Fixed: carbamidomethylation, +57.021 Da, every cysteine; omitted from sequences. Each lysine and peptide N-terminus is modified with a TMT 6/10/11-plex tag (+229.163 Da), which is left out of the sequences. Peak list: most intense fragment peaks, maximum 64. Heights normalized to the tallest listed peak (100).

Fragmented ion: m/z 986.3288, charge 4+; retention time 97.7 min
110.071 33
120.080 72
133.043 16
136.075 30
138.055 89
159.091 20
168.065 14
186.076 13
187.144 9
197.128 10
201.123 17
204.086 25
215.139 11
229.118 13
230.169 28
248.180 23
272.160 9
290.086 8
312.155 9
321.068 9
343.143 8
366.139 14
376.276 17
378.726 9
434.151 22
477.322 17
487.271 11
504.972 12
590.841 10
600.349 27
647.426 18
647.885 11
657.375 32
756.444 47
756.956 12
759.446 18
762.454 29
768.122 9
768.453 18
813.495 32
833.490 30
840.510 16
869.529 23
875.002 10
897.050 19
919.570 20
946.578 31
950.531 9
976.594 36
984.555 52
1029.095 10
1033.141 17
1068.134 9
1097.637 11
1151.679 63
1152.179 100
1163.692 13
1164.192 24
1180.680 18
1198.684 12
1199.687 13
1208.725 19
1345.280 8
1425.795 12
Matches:
1) LLTSDPKVEAILVNIFGGIVNCAIIAN[Deamidated]GITK: good, 90%
Precursor error: -0.6 ppm
Cleavages seen: 13 of 30
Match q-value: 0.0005
Source protein: Succinate--CoA ligase [GDP-forming] subunit beta, mitochondrial (Suclg2, Q9Z2I8)
Protein positions: 349-379
Taxon: Mus musculus
Observed mass: 3941.286 Da
Residues the ladder does not order: L1-D5, P6-A10, L12-V13, F16-G18, I19-I24, G28-I29
Annotation: 376.28: y1 | 477.32: y2 | 647.43: y4 | 762.45: y5 | 833.49: y6 | 946.58: y7 | 759.45: b5 | 756.96: b10^2 | 813.50: b11^2 | 919.57: b13^2 | 976.59: b14^2 | 1033.14: b15^2 | 1163.69: b18^2 | 272.16: int GIT | 657.38: int SDPK | 120.08: immonium F | 133.04: immonium C(cam) | 230.17: whole tag | 1164.19: b18^2 M+1

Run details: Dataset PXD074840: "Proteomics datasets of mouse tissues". The sample derives from Mus musculus. The sample: strain: C57BL/6N; sex: male and female mixed in TMT set. Digest: trypsin. Fragmentation by HCD; spectra measured on Orbitrap Exploris 240.